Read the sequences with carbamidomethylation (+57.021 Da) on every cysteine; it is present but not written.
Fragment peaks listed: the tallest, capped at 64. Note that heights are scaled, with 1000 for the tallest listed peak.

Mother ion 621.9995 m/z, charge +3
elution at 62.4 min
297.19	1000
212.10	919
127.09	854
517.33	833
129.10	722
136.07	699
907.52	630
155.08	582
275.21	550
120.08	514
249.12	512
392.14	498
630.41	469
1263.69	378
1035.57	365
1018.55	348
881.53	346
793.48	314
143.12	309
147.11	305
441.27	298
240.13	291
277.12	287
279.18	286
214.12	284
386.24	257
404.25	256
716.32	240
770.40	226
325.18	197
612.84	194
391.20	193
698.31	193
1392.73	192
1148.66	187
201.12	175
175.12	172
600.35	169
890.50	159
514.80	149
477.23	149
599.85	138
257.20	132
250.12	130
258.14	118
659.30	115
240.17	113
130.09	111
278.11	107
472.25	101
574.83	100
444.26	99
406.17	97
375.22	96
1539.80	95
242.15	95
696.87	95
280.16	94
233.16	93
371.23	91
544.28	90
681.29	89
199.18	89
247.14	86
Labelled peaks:
- 120.08: imm. F
- 127.09: a2
- 129.10: y1-H2O
- 130.09: y1-NH3
- 136.07: imm. Y
- 147.11: y1
- 155.08: b2
- 212.10: b3
- 240.13: int EK-H2O
- 242.15: int LQ
- 249.12: int FE-CO
- 250.12: int NY-CO
- 257.20: y2-H2O
- 258.14: int EK
- 275.21: y2
- 277.12: int FE
- 278.11: int NY
- 297.19: a4
- 325.18: b4
- 371.23: int LEK
- 386.24: y3-H2O
- 391.20: int NYI
- 392.14: int FED
- 404.25: y3
- 406.17: int QNY
- 444.26: a5
- 472.25: b5
- 517.33: y4
- 544.28: int PGIFE
- 574.83: y9++
- 630.41: y5
- 659.30: int PGIFED
- 696.87: y11++
- 698.31: b7-H2O
- 716.32: b7
- 770.40: y12++
- 793.48: y6
- 890.50: y7-NH3
- 907.52: y7
- 1018.55: y8-NH3
- 1035.57: y8
- 1148.66: y9
- 1263.69: y10
- 1392.73: y11
- 1539.80: y12
Assignment: GPGIFEDLQNYILEKK
Match probability: 0.99
Mods: none
Molecular formula: C86H134N20O26
Monoisotopic mass: 1862.9778 Da
Intensity explained: 82%
Neutral mass: 1862.977 Da
Stretches of unproven order: G1-P2

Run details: The sample comes from Homo sapiens. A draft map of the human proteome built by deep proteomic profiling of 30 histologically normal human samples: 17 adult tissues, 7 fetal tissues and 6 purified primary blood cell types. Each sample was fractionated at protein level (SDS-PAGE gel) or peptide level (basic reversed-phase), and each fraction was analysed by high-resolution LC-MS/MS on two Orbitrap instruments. Recorded for this sample: clinical group: histologically normal; time: fetal; material: heart; extract: basic reversed-phase peptide fractionation; method: basic reversed-phase fractionation, LTQ Orbitrap Elite; fraction: 19. Enzyme used for proteolysis: trypsin. Fragmentation was done with HCD.